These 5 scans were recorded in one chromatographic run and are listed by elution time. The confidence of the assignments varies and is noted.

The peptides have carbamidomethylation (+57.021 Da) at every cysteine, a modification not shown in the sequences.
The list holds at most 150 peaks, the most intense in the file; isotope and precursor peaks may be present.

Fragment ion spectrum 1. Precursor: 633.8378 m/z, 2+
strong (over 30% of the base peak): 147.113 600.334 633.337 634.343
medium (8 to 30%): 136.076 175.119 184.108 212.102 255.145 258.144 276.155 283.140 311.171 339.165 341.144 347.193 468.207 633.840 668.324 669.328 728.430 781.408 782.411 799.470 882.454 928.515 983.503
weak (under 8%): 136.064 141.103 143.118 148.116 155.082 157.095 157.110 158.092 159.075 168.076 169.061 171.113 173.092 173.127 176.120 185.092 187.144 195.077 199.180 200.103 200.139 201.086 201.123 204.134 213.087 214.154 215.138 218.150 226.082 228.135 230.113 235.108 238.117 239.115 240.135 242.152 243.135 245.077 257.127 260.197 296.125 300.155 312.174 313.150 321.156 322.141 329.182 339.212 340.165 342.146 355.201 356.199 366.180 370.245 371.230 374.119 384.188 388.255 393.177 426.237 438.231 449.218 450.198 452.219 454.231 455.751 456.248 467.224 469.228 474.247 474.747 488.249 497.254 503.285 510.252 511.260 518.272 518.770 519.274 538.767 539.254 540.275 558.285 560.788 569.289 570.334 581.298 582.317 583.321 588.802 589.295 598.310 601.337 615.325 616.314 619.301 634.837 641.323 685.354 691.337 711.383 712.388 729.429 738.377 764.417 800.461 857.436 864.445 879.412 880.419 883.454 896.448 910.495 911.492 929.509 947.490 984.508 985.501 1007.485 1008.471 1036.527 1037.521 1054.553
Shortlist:
1. AN(-17.03)GLEAKPDQIK (confidence 75%)
Measured neutral mass: 1265.661 Da
Matched peaks:
y1 147.11
y1 13C 148.12
b2 169.06
b3 226.08
y2 260.20
int. GLE 300.16
a4 311.17
a4 13C 312.17
b4-H2O 321.16
b4-NH3 322.14
int. EAK 329.18
b4 339.17
b4 13C 340.17
int. PDQ 341.14
int. PDQ 13C 342.15
y6-NH3++ 356.20
y3-H2O 370.25
y3-NH3 371.23
y3 388.26
int. EAKP 426.24
b5-H2O 450.20
int. PDQI 454.23
y8-H2O++ 455.75
b5 468.21
y4 503.29
b6 539.25
b11++ 560.79
y5-H2O 582.32
y5-H2O 13C 583.32
y11++ 598.31
y5 600.33
y5 13C 601.34
prec++ 633.84
y6 728.43
y6 13C 729.43
y7 799.47
b9 879.41
b9 13C 880.42
y8-H2O 910.50
y8-H2O 13C 911.49
y8 928.52
b10 1007.49

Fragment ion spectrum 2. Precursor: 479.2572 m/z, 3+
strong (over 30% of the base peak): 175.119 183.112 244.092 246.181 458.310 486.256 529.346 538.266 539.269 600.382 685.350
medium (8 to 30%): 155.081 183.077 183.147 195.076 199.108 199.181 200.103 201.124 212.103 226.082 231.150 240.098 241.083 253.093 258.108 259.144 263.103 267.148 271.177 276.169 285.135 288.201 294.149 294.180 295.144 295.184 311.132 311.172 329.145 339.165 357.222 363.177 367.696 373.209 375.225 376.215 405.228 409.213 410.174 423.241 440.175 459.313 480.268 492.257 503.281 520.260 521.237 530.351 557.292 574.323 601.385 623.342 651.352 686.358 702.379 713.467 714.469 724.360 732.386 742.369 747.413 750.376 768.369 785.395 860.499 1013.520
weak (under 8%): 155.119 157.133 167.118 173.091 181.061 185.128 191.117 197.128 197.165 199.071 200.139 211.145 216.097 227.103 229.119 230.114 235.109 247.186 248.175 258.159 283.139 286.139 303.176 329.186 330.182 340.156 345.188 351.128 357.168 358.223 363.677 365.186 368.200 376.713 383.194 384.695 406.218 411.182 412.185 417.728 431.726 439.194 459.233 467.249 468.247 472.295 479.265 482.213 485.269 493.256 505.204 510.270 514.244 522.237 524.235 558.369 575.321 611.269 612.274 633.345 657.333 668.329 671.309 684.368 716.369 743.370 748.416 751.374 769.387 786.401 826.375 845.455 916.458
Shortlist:
1. KFFDIT(-18.01)QAQEVK (confidence 90%)
Cleavages seen: 9 of 11; Measured neutral mass: 1434.750 Da
Matched peaks:
y2 246.18
y2 13C 247.19
a2 248.18
b2-H2O 258.16
b2-NH3 259.14
b2 276.17
int. T(-18.01)QA 283.14
int. AQE-H2O 311.13
int. AQE 329.15
b6++ 367.70
b6++ 13C 368.20
y3 375.23
y7-NH3++ 384.70
b3-H2O 405.23
b3-NH3 406.22
int. FFD 410.17
b3 423.24
b7++ 431.73
b8++ 467.25
y4-H2O 485.27
y4-NH3 486.26
y4 503.28
a4 510.27
b4-H2O 520.26
b4-NH3 521.24
b4-NH3 13C 522.24
b4 538.27
b4 13C 539.27
y5-NH3 557.29
y5 574.32
y5 13C 575.32
b5-H2O 633.35
b5 651.35
y6-H2O 684.37
y6-NH3 685.35
y6-NH3 13C 686.36
y6 702.38
b6-H2O 716.37
b8-NH3 916.46
y9 1013.52

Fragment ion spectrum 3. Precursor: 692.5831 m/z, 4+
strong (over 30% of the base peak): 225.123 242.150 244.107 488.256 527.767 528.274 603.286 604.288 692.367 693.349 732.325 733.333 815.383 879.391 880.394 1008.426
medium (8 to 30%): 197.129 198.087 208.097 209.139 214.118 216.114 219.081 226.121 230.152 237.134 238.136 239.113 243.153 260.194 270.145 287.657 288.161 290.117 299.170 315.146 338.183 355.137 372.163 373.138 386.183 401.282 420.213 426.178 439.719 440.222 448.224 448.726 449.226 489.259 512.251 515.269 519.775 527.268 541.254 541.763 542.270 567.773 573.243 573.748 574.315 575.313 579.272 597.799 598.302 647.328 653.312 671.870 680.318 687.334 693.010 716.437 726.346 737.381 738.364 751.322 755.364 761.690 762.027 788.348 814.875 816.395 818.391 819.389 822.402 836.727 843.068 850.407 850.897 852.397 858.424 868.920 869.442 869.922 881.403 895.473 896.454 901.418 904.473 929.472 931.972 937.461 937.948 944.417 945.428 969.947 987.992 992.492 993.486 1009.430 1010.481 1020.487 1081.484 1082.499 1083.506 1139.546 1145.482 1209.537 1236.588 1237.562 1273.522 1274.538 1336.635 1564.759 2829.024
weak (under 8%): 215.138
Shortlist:
1. IQGWAATTHTALEIQHEQGDWM(+15.99)AR with an M+1 precursor (confidence 70%)
2. IQGWAATTHTALEIQHEQGDW(+15.99)MAR with an M+1 precursor (confidence 20%)
These differ only in where the modification sits.
Measured neutral mass: 2766.303 Da (M+1 peak)
Matched peaks (top candidate):
b2-NH3 225.12
b2 242.15
b2 13C 243.15
b3 299.17
int. GWA 315.15
int. GWAA 386.18
y4-CH4SO 515.27
y9++ 573.24
y9++ 13C 573.75
y4 579.27
y17+++ 680.32
y6 751.32
y13++ 814.88
y7-CH4SO 815.38
y14++ 850.41
y7 879.39
y7 13C 880.39
y7 13C2 881.40
y8-CH4SO 944.42
y8-CH4SO 13C 945.43
y8 1008.43
y8 13C 1009.43
y9-CH4SO 1081.48
y9 1145.48
y10-CH4SO 1209.54
y10 1273.52
y13-CH4SO 1564.76

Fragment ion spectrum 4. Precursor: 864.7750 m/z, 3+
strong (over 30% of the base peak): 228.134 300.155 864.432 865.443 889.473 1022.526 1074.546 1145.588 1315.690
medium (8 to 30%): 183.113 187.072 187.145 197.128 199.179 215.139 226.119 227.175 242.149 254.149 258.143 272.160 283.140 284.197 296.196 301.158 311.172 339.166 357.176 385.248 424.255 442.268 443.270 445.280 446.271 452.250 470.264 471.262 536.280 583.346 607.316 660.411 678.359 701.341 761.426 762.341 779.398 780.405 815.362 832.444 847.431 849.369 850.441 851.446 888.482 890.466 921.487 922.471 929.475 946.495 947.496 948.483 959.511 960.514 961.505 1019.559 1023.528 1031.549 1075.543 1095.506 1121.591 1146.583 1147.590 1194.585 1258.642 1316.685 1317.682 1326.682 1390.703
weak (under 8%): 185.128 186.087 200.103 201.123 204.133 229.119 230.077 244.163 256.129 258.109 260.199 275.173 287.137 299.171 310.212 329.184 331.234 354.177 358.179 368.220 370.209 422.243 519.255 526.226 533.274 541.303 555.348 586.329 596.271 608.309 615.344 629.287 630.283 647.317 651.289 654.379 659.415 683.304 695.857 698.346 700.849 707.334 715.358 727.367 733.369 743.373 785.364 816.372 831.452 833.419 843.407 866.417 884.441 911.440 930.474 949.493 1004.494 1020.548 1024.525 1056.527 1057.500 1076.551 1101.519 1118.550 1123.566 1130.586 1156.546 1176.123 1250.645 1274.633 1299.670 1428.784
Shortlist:
1. TLGLNSFNVN(+0.98)GPQGAVTAATAANFQK (confidence 90%)
Cleavages seen: 17 of 25; Measured neutral mass: 2591.303 Da
Matched peaks:
a2 187.15
b2-H2O 197.13
b2 215.14
int. GAV 228.13
a3 244.16
b3-H2O 254.15
y2-NH3 258.14
b3 272.16
y2 275.17
int. GPQ 283.14
int. LGL 284.20
int. GAVT 329.18
int. PQGA 354.18
b4 385.25
y3 422.24
y4-NH3 519.26
y4 536.28
b6 586.33
y5 607.32
y6 678.36
y7 779.40
y7 13C 780.41
y8-H2O 832.44
y8-NH3 833.42
b8 847.43
y8 850.44
y8 13C 851.45
y9 921.49
b9-NH3 929.48
b9-NH3 13C 930.47
b9 946.50
b9 13C 947.50
y10 1022.53
y10 13C 1023.53
y10 13C2 1024.53
b11-NH3 1101.52
b11 1118.55
y11 1121.59

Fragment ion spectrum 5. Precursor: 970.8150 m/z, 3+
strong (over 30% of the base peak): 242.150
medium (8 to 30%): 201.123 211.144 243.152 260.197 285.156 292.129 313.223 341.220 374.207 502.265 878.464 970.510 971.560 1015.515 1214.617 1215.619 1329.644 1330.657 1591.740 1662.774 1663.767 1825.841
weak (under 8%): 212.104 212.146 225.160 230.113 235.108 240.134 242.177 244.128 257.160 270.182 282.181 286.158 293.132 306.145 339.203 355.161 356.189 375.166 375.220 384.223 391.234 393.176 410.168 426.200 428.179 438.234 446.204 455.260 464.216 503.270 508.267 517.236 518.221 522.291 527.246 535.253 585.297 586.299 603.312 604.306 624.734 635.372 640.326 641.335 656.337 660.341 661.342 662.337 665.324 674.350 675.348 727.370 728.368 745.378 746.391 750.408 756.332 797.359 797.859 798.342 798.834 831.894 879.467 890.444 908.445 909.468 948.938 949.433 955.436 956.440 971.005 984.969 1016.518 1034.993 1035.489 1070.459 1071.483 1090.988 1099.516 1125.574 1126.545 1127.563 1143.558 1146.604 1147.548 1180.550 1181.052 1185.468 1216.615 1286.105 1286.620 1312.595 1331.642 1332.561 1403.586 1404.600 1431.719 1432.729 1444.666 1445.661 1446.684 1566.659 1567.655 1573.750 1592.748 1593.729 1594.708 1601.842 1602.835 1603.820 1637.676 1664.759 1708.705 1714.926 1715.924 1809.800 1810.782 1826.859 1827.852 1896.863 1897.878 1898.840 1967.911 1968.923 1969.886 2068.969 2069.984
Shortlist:
1. AVAVPIYQTAAYAFDN(+0.98)AQHGADLFDLK (confidence 98%)
Cleavages seen: 20 of 26; Measured neutral mass: 2909.423 Da
Matched peaks:
int. PI 211.14
int. QT-H2O 212.10
int. PI 13C 212.15
int. QT 230.11
int. AY 235.11
b3 242.15
b3 13C 243.15
int. TAA 244.13
y2 260.20
int. VAV 270.18
int. YQ 292.13
int. YQ 13C 293.13
int. AAY 306.15
a4 313.22
b4 341.22
int. PIY 374.21
int. YQT-H2O 375.17
y3 375.22
int. YQT 393.18
int. YQTA 464.22
int. PIYQ 502.27
int. PIYQ 13C 503.27
y9++ 508.27
y4 522.29
int. PIYQT 603.31
y5 635.37
y12++ 665.32
int. PIYQTA 674.35
int. PIYQTA 13C 675.35
y6 750.41
y15++ 831.89
y8 878.46
y8 13C 879.47
y17++ 948.94
y17++ 13C 949.43
y9 1015.52
y9 13C 1016.52
y19++ 1034.99
y19++ 13C 1035.49
y10-H2O 1125.57
y10-NH3 1126.55
y10 1143.56
y21++ 1180.55
y21++ 13C 1181.05
y11 1214.62
y11 13C 1215.62
y11 13C2 1216.62
y12-NH3 1312.60
y12 1329.64
y12 13C 1330.66
y13 1444.67
y13 13C 1445.66
y14-H2O 1573.75
y14 1591.74
y14 13C 1592.75
y15 1662.77
y15 13C 1663.77
y15 13C2 1664.76
y16 1825.84
y16 13C 1826.86
y16 13C2 1827.85
y17 1896.86
y17 13C 1897.88
y18 1967.91
y18 13C 1968.92
y19 2068.97
y19 13C 2069.98

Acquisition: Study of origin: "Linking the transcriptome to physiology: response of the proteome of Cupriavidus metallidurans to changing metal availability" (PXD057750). Biological source: Cupriavidus metallidurans CH34. The sample: medium: Tris-buffered mineral salt medium with sodium gluconate. Protease used: trypsin. Note that the data were acquired on Orbitrap Exploris 480 with HCD fragmentation.